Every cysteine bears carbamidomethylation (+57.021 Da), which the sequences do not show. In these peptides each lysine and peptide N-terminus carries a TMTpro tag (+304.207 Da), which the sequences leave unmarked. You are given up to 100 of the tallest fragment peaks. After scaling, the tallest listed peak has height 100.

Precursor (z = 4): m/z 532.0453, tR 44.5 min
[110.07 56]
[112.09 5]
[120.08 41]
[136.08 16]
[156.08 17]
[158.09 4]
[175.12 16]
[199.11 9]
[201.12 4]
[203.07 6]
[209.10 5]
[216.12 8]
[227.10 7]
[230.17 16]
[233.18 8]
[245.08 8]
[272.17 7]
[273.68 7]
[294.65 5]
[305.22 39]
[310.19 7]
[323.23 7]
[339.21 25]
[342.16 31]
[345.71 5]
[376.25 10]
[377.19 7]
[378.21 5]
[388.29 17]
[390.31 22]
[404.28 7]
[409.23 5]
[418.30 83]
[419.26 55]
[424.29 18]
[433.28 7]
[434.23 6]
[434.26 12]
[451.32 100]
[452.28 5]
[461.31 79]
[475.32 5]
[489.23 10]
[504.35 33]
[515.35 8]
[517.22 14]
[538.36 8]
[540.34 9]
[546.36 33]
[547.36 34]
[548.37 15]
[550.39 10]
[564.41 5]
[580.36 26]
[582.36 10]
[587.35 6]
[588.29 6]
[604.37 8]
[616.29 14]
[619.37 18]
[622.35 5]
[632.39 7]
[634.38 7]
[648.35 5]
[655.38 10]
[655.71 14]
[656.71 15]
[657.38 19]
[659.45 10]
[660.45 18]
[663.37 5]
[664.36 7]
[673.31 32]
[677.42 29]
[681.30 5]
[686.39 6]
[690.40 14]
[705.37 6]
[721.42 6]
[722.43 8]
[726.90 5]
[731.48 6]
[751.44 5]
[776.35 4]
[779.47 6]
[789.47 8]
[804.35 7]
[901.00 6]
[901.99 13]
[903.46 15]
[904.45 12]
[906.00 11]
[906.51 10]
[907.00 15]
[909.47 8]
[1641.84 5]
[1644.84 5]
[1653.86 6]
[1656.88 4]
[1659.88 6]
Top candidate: ELSSSTQGELVAPLHPR, probable, 90%
Mods: only the fixed ones
Intensity explained: 14%
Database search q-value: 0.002
Protein match: Pleckstrin homology domain-containing family G member 3 (PLEKHG3, A1L390)
Precursor neutral mass: 2124.152 Da
Residues whose order the peaks leave open: L2-S3, S4-L10, P13-L14
Ions assigned: {"y1": 175.12, "y2": 272.17, "y3": 409.23, "y5": 619.37, "y5++": 310.19, "y6": 690.40, "y6++": 345.71, "y7": 789.47, "b1": 434.26, "b3": 634.38, "y1-NH3": 158.09, "imm. H": 110.07, "imm. R-NH3": 112.09, "tag ion": 305.22}

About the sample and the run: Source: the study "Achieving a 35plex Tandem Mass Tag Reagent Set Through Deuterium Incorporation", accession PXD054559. The sample was obtained from Homo sapiens. Sample details: material: cells. The sample was digested using trypsin. Fragmentation used: HCD.